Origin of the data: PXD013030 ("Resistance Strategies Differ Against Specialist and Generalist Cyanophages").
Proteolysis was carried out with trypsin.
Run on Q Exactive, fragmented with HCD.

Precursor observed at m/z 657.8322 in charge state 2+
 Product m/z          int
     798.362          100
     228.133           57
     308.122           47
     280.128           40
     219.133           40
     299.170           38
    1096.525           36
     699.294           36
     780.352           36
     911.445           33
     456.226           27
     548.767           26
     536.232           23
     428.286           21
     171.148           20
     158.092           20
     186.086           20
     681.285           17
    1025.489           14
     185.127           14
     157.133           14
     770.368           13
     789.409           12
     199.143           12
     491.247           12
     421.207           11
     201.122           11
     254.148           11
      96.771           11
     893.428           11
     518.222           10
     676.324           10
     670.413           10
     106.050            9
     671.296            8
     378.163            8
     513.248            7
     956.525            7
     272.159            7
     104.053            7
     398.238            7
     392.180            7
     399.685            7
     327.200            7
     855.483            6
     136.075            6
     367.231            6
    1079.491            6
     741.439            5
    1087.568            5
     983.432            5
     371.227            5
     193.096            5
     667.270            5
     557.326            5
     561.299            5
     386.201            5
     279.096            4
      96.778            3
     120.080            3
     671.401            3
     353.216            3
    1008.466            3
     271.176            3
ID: [Carbamidomethyl]-SYLDYVINALS [doubtful, 25%]
Fragment annotation:
106.050 → y1 +S
219.133 → y2 +L
308.122 → b2 +[Carbamidomethyl]-SY
421.207 → b3 +L
536.232 → b4 +D
699.294 → b5 +Y
798.362 → b6 +V
911.445 → b7 +I
1025.489 → b8 +N
1096.525 → b9 +A
201.122 → y2-H2O
272.159 → y3-H2O
386.201 → y4-H2O
518.222 → b4-H2O
681.285 → b5-H2O
780.352 → b6-H2O
893.428 → b7-H2O
1008.466 → b8-NH3
1079.491 → b9-NH3
280.128 → a2
671.296 → a5
770.368 → a6
157.133 → internal AL-CO
158.092 → internal NA-CO
185.127 → internal AL
186.086 → internal NA
228.133 → internal IN
279.096 → internal DY
299.170 → internal INA
327.200 → internal VIN
378.163 → internal DYV
392.180 → internal YLD
398.238 → internal VINA
491.247 → internal LDYV
136.075 → immonium Y